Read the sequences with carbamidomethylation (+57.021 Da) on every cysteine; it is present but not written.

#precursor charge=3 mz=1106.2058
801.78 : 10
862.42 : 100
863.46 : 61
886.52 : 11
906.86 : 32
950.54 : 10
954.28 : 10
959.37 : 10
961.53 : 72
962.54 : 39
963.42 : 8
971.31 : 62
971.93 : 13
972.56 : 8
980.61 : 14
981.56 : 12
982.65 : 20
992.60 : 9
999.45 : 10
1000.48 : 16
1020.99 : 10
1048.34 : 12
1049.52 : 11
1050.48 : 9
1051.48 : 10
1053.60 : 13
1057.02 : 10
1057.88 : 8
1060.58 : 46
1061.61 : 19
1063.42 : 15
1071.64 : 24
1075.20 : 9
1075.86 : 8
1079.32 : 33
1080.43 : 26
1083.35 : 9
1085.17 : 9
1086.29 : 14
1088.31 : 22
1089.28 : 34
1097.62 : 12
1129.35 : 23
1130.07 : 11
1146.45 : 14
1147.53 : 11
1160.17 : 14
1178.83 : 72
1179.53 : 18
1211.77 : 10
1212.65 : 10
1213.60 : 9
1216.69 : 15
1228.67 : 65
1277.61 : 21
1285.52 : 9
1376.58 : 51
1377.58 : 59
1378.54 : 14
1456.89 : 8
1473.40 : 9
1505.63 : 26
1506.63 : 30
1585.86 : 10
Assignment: ELQDPNCAAFMVEPIQGEAGVVVPQEGYLR
Conf.: 90%
Modifications: only the fixed ones; Monoisotopic mass: 3315.5904 Da; Precursor mass error: +1.6 ppm; Matched intensity: 51%; Cleavages seen: 10 of 29; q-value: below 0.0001
Annotation: y7 862.42, y7 iso1 863.46, y17²⁺ 906.86, y8 961.53, y8 iso1 962.54, y18²⁺ 971.31, b9 999.45, y19²⁺ 1020.99, y9 1060.58, y9 iso1 1061.61, b20²⁺ 1079.32, y20²⁺ 1086.29, b10 1146.45, b10 iso1 1147.53, b22²⁺ 1178.83, y11 1216.69, b11 1277.61, b12 1376.58, b13 1505.63

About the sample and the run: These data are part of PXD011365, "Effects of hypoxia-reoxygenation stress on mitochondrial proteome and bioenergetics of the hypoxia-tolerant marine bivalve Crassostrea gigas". The sample under study is from Magallana gigas. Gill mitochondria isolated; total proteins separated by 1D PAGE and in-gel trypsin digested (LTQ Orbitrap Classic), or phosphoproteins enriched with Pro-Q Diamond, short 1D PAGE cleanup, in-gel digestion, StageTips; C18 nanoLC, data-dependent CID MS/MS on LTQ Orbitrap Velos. Sample details: material: gill mitochondria; extract: phosphoprotein-enriched mitochondrial proteins. Proteolysis: trypsin. MS2 resolution: low (0.5 m/z tolerance).